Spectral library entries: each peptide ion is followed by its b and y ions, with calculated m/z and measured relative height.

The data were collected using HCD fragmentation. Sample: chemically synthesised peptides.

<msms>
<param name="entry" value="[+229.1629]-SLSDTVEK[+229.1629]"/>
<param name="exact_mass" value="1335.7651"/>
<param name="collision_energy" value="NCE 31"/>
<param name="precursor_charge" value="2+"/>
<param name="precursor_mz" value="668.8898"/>
<productMz>317.202 376.276 430.286 505.318 517.318 604.387 632.345 705.434 733.393 820.461 832.461 907.493 961.504 1020.577</productMz>
<intensity>320 480 300 290 180 160 999 999 160 150 220 390 360 240</intensity>
<ann>"b1+" "y1+" "b2+" "y2+" "b3+" "y3+" "b4+" "y4+" "b5+" "y5+" "b6+" "y6+" "b7+" "y7+"</ann>
</msms>

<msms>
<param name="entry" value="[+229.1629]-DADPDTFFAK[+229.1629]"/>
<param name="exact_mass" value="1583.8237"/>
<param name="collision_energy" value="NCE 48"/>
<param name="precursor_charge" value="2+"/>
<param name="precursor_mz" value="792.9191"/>
<productMz>345.197 376.276 416.234 447.313 531.261 594.381 628.314 741.450 743.341 842.497 844.389 991.457 1054.577</productMz>
<intensity>699 240 230 180 999 110 20 40 200 50 30 20 30</intensity>
<ann>"b1+" "y1+" "b2+" "y2+" "b3+" "y3+" "b4+" "y4+" "b5+" "y5+" "b6+" "b7+" "y7+"</ann>
</msms>

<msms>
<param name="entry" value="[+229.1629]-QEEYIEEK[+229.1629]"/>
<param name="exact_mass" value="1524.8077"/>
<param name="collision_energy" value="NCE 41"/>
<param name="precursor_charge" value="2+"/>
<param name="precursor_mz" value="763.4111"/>
<productMz>358.229 376.276 487.271 505.318 616.314 634.361 747.445 779.377 892.461 910.508 1021.504 1039.551 1150.547 1168.594</productMz>
<intensity>569 500 490 380 999 370 210 709 270 180 280 100 110 140</intensity>
<ann>"b1+" "y1+" "b2+" "y2+" "b3+" "y3+" "y4+" "b4+" "b5+" "y5+" "b6+" "y6+" "b7+" "y7+"</ann>
</msms>

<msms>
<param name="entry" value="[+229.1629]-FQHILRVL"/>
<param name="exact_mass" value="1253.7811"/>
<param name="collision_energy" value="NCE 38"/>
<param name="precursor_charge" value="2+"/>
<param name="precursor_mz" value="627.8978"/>
<productMz>231.170 377.239 378.224 387.271 434.766 500.355 505.297 512.816 562.351 613.440 642.356 750.498 755.440 868.524 878.557</productMz>
<intensity>168 463 473 210 84 210 589 999 189 168 810 347 368 189 410</intensity>
<ann>"y2+" "b1+" "b4++" "y3+" "b5++" "y4+" "b2+" "b6++" "b7++" "y5+" "b3+" "y6+" "b4+" "b5+" "y7+"</ann>
</msms>

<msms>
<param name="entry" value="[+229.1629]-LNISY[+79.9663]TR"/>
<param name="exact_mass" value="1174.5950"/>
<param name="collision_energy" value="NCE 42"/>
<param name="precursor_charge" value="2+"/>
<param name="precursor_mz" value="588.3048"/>
<productMz>175.119 276.167 343.254 457.297 519.196 570.381 606.228 657.413 719.312 833.355 900.443</productMz>
<intensity>999 180 529 949 90 420 240 410 150 240 50</intensity>
<ann>"y1+" "y2+" "b1+" "b2+" "y3+" "b3+" "y4+" "b4+" "y5+" "y6+" "b5+"</ann>
</msms>

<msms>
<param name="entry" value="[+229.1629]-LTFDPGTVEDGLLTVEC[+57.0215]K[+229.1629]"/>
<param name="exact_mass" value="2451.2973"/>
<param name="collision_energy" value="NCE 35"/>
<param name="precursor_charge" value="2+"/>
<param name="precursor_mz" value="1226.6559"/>
<productMz>343.254 376.276 444.302 536.306 591.370 665.349 706.397 764.417 803.450 860.472 865.465 873.961 961.519 978.549 1060.588 1091.633 1148.655 1189.630 1263.682 1304.657 1361.679 1392.724 1474.763 1491.793 1587.847 1592.840 1649.862 1688.894 1746.915 1861.941</productMz>
<intensity>180 130 120 170 80 160 999 80 10 20 130 10 40 90 30 20 230 30 50 80 10 60 20 30 20 10 20 10 190 10</intensity>
<ann>"b1+" "y1+" "b2+" "y2+" "b3+" "y3+" "b4+" "y4+" "b5+" "b6+" "y5+" "y14++" "b7+" "y6+" "b8+" "y7+" "y8+" "b9+" "y9+" "b10+" "b11+" "y10+" "b12+" "y11+" "b13+" "y12+" "y13+" "b14+" "y14+" "y15+"</ann>
</msms>

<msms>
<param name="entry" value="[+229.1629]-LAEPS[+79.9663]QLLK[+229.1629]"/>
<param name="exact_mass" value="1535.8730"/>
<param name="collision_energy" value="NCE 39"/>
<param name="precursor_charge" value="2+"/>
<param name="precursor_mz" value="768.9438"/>
<productMz>343.254 376.276 414.291 489.360 543.334 562.302 602.444 640.387 730.502</productMz>
<intensity>759 819 579 400 999 80 150 40 130</intensity>
<ann>"b1+" "y1+" "b2+" "y2+" "b3+" "y7++" "y3+" "b4+" "y4+"</ann>
</msms>

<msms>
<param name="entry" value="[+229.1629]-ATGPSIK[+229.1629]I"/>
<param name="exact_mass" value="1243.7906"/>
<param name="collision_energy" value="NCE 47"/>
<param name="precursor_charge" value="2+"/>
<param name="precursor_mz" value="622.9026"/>
<productMz>301.207 402.255 459.276 489.360 556.329 557.355 602.444 643.361 689.476 756.445 786.529 843.550 944.598</productMz>
<intensity>999 480 410 549 60 50 110 390 50 110 110 110 80</intensity>
<ann>"b1+" "b2+" "b3+" "y2+" "b4+" "b7++" "y3+" "b5+" "y4+" "b6+" "y5+" "y6+" "y7+"</ann>
</msms>

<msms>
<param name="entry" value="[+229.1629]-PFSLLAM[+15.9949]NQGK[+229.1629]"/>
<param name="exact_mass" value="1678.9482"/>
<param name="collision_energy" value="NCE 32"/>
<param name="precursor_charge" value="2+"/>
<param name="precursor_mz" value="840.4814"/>
<productMz>376.276 433.297 474.291 560.323 561.323 674.407 675.399 787.492 822.434 858.529 893.471 1005.564 1006.555 1119.607 1206.671 1247.666 1304.687 1353.740</productMz>
<intensity>150 300 270 30 440 669 390 999 230 629 390 140 330 200 150 110 60 70</intensity>
<ann>"y1+" "y2+" "b2+" "y8++" "b3+" "b4+" "y4+" "b5+" "y5+" "b6+" "y6+" "b7+" "y7+" "b8+" "y9+" "b9+" "b10+" "y10+"</ann>
</msms>